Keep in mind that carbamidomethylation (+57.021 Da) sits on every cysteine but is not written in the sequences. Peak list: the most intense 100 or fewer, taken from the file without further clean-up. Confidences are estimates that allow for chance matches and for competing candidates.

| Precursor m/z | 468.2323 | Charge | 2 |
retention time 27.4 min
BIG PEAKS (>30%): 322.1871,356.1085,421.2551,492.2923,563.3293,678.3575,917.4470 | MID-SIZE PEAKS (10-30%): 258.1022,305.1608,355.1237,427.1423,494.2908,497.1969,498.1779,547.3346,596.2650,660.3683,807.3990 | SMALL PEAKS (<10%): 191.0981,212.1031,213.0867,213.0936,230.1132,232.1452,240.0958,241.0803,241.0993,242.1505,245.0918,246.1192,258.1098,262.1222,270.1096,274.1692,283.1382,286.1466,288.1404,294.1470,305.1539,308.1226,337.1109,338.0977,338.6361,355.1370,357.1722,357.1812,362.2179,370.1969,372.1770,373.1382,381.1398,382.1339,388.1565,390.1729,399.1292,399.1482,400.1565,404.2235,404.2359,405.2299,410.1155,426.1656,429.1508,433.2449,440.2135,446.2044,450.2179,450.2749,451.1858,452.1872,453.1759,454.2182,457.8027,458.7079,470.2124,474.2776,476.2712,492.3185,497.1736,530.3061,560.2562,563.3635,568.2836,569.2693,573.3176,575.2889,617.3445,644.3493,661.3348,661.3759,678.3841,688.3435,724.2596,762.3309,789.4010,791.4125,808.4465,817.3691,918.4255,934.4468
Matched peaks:
  230.1132 a2
  240.0958 b2-H2O
  241.0803 b2-NH3
  242.1505 internal AAV
  258.1098 b2
  305.1608 y2-NH3
  322.1871 y2
  355.1237 b3-H2O
  356.1085 b3-NH3
  373.1382 b3
  421.2551 y3
  426.1656 b4-H2O
  427.1423 b4-NH3
  492.2923 y4
  497.1969 b5-H2O
  498.1779 b5-NH3
  563.3293 y5
  596.2650 b6-H2O
  661.3348 y6-NH3
  678.3575 y6
  807.3990 y7
Assignment: QEDAAVFR, firm, 99%
Modified residues: none | Molecular formula: C40H62N12O14 | Share of listed intensity explained: 58% | Cleavages seen: 6 of 7 | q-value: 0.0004 | Protein match: Succinate dehydrogenase flavoprotein subunit (CCNA_03642, A0A0H3CCQ9) | Protein positions: 469-476 | Protein's organism: Caulobacter vibrioides | Order not fixed by the main ion series: F7-R8

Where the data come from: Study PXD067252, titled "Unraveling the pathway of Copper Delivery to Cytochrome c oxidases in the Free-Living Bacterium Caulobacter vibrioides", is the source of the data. The biological material was derived from Caulobacter vibrioides NA1000. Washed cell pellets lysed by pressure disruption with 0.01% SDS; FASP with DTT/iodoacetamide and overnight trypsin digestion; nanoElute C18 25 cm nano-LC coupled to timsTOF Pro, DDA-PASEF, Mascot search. Sample conditions: strain: NA1000; material: whole cells. The protease here was trypsin. Acquisition instrument: timsTOF Pro.